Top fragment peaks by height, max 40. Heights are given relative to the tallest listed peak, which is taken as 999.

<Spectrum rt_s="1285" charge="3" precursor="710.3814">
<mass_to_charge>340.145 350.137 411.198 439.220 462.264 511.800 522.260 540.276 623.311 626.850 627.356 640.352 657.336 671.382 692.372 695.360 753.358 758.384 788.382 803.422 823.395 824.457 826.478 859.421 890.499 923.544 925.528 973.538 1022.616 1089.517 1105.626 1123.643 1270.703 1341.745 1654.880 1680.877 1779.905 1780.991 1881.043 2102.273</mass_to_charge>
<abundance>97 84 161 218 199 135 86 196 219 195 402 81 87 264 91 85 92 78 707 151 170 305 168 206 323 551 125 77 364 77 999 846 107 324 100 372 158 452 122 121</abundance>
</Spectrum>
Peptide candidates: none found

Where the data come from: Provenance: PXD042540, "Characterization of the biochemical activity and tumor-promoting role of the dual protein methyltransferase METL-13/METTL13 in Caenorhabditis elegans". Sample organism: Caenorhabditis elegans. Digestion of the proteins employed Glu-C.